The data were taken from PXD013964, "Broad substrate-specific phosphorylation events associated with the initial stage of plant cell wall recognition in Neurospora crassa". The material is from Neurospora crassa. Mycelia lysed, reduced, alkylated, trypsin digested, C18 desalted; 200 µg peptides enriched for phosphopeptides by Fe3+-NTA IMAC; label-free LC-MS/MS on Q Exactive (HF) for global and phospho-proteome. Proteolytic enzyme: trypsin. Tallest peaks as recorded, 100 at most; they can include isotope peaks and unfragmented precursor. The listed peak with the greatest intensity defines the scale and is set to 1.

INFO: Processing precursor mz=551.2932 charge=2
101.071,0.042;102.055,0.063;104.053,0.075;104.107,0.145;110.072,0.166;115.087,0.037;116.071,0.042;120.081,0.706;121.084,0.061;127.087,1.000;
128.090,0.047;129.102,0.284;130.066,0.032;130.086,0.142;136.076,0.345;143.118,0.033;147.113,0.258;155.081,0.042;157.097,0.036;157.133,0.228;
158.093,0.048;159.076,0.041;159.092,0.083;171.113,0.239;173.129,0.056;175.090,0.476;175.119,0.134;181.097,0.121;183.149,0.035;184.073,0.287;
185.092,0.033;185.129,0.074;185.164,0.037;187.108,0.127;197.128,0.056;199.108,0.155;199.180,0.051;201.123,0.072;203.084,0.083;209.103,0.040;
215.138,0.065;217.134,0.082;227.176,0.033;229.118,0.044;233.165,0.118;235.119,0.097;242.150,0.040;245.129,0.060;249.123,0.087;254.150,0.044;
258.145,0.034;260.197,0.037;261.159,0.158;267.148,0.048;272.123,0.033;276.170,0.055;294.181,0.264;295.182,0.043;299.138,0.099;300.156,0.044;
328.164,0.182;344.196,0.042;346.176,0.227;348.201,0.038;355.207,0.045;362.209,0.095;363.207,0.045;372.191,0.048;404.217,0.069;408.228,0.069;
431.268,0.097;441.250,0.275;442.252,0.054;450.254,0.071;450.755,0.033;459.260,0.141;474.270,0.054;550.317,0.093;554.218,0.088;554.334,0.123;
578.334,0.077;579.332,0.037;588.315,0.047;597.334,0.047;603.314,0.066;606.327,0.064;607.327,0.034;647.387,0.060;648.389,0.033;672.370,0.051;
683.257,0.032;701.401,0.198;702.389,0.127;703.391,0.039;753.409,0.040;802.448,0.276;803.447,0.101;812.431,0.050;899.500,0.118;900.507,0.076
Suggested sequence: AMPTFLFFK
How sure: 99%
Monoisotopic mass: 1100.5729 Da | Mass error: -0.9 ppm | Cleavages seen: 7 of 8 | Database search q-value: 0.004 | Peptide ends: one end was not made by the enzyme | Residues whose order the peaks leave open: A1-M2
Explained peaks: 147.113 is y1, 294.181 is y2, 441.250 is y3, 554.334 is y4, 701.401 is y5, 802.448 is y6, 899.500 is y7, 450.254 is y7^2, 203.084 is b2, 129.102 is y1-H2O, 130.086 is y1-NH3, 276.170 is y2-H2O, 175.090 is a2, 328.164 is int. PTF-H2O, 344.196 is int. TFL-H2O, 346.176 is int. PTF, 362.209 is int. TFL, 408.228 is int. FLF, 459.260 is int. PTFL, 606.327 is int. PTFLF, 104.053 is imm. M, 120.081 is imm. F, 121.084 is imm. F+i, 295.182 is y2+i, 442.252 is y3+i, 450.755 is y7^2+i, 607.327 is int. PTFLF+i, 803.447 is y6+i, 900.507 is y7+i